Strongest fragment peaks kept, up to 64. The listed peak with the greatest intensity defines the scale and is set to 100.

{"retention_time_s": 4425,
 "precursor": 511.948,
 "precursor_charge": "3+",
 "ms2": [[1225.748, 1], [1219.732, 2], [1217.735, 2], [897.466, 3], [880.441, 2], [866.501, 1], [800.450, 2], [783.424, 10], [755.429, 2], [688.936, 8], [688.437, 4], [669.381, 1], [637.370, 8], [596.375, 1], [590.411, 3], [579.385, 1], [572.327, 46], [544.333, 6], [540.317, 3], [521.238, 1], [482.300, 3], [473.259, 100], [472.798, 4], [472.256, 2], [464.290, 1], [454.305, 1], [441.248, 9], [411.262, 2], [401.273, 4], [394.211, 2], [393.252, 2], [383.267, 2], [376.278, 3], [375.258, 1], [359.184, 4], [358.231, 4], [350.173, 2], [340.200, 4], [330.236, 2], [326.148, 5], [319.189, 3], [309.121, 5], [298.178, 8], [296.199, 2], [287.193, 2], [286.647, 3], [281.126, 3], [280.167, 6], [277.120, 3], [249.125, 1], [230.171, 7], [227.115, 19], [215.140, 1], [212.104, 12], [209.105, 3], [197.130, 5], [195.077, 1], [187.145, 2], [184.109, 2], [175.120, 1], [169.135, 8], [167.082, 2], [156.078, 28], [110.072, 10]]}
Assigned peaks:
  156.078 y1
  227.115 y2
  340.200 y3
  441.248 y4
  540.317 y5
  637.370 y6
  319.189 y6 2+
  287.193 b1
  358.231 b2
  473.259 b3
  572.327 b4
  669.381 b5
  783.424 b6
  897.466 b7
  209.105 y2-H2O
  880.441 b7-NH3
  330.236 a2
  544.333 a4
  755.429 a6
  169.135 internal-VP-CO
  184.109 internal-PN-CO
  187.145 internal-TI-CO
  197.130 internal-VP
  212.104 internal-PN
  215.140 internal-TI
  280.167 internal-PVT-H2O
  298.178 internal-PVT
  326.148 internal-PNN
  411.262 internal-PVTI
  482.300 internal-PVTIA
  110.072 imm(H)
  230.171 tag ion
Hits:
1. (+229.16)-GADVPNNPVTIAH (99%)
Theoretical neutral mass: 1532.8150 Da; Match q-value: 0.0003; Taxon: Desulfitobacterium hafniense; Observed mass: 1532.822 Da; Termini: one end was not made by the enzyme

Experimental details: Source species: Desulfitobacterium hafniense DCB-2. The sample: strain: DCB-2; material: cells; extract: OFF-Gel peptide fraction; fraction: 05. Proteolysis: trypsin. Instrument used: Orbitrap Fusion Lumos. Fragmentation used: HCD.